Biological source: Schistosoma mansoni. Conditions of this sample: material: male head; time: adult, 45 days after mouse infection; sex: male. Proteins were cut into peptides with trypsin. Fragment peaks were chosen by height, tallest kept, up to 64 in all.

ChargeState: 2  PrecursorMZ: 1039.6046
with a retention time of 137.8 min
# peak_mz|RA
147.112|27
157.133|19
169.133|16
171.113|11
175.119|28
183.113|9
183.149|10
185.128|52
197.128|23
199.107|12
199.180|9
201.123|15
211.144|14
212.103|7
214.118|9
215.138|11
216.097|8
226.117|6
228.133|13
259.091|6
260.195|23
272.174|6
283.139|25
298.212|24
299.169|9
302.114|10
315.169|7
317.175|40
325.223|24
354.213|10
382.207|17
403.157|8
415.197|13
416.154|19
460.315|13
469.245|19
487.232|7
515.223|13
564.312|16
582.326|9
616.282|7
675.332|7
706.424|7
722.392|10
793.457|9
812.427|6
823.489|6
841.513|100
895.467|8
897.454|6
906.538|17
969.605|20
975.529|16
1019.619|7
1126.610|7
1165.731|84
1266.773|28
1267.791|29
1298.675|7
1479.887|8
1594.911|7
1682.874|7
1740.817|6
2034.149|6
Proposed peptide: ALIWDNVTPVKPANVSIIK 99%
Formula: C97H160N24O26
Precursor mass error: +0.5 ppm
Backbone bonds with an ion: 11 of 18
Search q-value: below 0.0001
Source protein: Tegumental antigen (SmTAL12, G4VR24)
Precursor neutral mass: 2077.195 Da
Order taken from the database: A1-L2, N6-V7, P9-V10, P12-V15, S16-I17
Assignments: y1 147.112; a2 157.133; int. PV-CO 169.133; int. TP-CO 171.113; int. VT-H2O 183.113; b2 185.128; int. PV 197.128; int. TP 199.107; int. VT 201.123; int. NV 214.118; y2 260.195; int. PAN 283.139; b3 298.212; int. WD 302.114; int. PVK 325.223; int. PANV 382.207; int. IWD 415.197; int. WDN 416.154; y4 460.315; int. WDNV 515.223; int. PANVSI 582.326; b7 812.427; y8 841.513; b8-H2O 895.467; y9 969.605; y11 1165.731; y12 1266.773; y14 1479.887; y15 1594.911